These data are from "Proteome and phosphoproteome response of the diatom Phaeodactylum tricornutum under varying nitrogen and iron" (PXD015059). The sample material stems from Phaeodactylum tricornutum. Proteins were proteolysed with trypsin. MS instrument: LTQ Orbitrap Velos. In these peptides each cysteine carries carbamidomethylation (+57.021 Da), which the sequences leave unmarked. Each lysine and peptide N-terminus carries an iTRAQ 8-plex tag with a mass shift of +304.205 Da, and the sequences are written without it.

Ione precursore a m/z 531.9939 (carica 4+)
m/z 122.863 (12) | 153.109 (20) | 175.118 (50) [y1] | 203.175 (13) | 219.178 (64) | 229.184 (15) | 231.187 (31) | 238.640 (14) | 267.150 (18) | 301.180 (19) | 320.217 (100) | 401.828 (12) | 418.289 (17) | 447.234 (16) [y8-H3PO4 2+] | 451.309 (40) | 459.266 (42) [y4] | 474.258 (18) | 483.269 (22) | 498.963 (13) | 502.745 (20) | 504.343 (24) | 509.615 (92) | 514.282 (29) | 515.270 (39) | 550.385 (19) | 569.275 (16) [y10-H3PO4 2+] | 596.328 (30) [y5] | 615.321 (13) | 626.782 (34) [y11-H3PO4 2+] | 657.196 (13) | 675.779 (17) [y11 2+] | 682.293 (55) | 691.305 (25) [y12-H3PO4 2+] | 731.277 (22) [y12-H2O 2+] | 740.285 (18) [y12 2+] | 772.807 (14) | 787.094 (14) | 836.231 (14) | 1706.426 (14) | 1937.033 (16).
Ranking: {"GNGIEDDEDS[+79.9663]LHANVR": "strong, 90%"}
Modified residues: phosphorylation on S10; Chemical formula: C76[13C]7H134N26[15N]O36P; Monoisotopic mass: 2123.9428 Da; Cleavages seen: 5 of 15; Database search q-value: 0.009